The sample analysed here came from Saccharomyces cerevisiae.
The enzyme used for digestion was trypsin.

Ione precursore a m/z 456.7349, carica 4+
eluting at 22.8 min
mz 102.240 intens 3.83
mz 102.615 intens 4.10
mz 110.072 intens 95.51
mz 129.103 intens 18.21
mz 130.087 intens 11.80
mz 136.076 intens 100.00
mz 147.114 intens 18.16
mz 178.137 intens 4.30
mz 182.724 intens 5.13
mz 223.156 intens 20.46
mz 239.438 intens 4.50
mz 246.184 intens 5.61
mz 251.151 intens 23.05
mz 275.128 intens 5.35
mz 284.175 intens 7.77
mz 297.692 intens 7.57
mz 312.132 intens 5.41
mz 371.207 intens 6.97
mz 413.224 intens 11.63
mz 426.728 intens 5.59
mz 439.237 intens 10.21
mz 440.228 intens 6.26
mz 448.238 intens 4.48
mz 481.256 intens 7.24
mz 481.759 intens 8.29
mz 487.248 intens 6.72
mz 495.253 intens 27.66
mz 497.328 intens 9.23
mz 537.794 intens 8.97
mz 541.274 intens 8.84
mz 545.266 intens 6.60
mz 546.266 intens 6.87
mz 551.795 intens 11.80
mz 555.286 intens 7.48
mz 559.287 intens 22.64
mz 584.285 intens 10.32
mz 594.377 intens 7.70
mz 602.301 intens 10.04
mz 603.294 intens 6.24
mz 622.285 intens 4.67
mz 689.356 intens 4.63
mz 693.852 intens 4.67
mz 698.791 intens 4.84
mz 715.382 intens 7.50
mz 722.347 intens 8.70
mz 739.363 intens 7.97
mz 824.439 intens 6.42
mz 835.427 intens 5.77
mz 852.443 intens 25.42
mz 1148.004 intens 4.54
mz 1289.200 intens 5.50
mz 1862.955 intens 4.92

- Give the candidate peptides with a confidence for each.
  - HITSYLHHLYTSSHK, probability 99%

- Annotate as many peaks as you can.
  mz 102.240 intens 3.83 n/a
mz 102.615 intens 4.10 n/a
mz 110.072 intens 95.51 imm. H
mz 129.103 intens 18.21 y(1)-H2O
mz 130.087 intens 11.80 y(1)-NH3
mz 136.076 intens 100.00 imm. Y
mz 147.114 intens 18.16 y(1)
mz 178.137 intens 4.30 n/a
mz 182.724 intens 5.13 n/a
mz 223.156 intens 20.46 a(2)
mz 239.438 intens 4.50 n/a
mz 246.184 intens 5.61 n/a
mz 251.151 intens 23.05 b(2)
mz 275.128 intens 5.35 int HH
mz 284.175 intens 7.77 y(2)
mz 297.692 intens 7.57 n/a
mz 312.132 intens 5.41 int SSH
mz 371.207 intens 6.97 y(3)
mz 413.224 intens 11.63 n/a
mz 426.728 intens 5.59 b(7)^2+
mz 439.237 intens 10.21 b(4)
mz 440.228 intens 6.26 y(4)-H2O
mz 448.238 intens 4.48 n/a
mz 481.256 intens 7.24 n/a
mz 481.759 intens 8.29 n/a
mz 487.248 intens 6.72 n/a
mz 495.253 intens 27.66 b(8)^2+
mz 497.328 intens 9.23 n/a
mz 537.794 intens 8.97 n/a
mz 541.274 intens 8.84 y(5)-H2O
mz 545.266 intens 6.60 n/a
mz 546.266 intens 6.87 y(9)-H2O^2+
mz 551.795 intens 11.80 b(9)^2+
mz 555.286 intens 7.48 y(9)^2+
mz 559.287 intens 22.64 y(5)
mz 584.285 intens 10.32 b(5)-H2O
mz 594.377 intens 7.70 n/a
mz 602.301 intens 10.04 b(5)
mz 603.294 intens 6.24 n/a
mz 622.285 intens 4.67 n/a
mz 689.356 intens 4.63 n/a
mz 693.852 intens 4.67 n/a
mz 698.791 intens 4.84 n/a
mz 715.382 intens 7.50 b(6)
mz 722.347 intens 8.70 y(6)
mz 739.363 intens 7.97 n/a
mz 824.439 intens 6.42 n/a
mz 835.427 intens 5.77 y(7)
mz 852.443 intens 25.42 b(7)
mz 1148.004 intens 4.54 n/a
mz 1289.200 intens 5.50 n/a
mz 1862.955 intens 4.92 n/a

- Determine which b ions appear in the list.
  b2, b4, b5, b6, b7, b8 and b9.

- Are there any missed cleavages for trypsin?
  Count: 0.